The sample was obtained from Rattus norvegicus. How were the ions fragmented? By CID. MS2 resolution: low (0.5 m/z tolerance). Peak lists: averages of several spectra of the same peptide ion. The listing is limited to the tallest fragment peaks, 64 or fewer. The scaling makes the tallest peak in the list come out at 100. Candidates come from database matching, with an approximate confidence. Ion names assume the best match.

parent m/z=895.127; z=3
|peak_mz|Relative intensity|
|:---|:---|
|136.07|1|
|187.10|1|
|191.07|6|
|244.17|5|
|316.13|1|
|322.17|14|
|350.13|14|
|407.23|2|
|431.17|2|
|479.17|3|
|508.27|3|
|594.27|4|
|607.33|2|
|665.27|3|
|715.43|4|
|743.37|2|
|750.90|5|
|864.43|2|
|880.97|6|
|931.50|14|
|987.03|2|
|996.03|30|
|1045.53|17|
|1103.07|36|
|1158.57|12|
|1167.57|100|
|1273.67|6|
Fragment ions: 244.17 y2, 322.17 a2, 350.13 b2, 407.23 y3, 479.17 b3, 508.27 y4, 594.27 b4, 607.33 y5, 665.27 a5, 715.43 y12++, 750.90 y13++, 880.97 y15++, 931.50 y16++, 987.03 y17-H2O++, 996.03 y17++, 1045.53 y18++, 1103.07 y19++, 1158.57 y20-H2O++ or y10-H2O, 1167.57 y20++, 1273.67 y11
Potential peptides:
  YWEDVETFLARPDDLLIVTYPK	firm
Monoisotopic mass: 2682.3581 Da | Order taken from the database: Y1-W2, F8-L9, P12-I17, P21-K22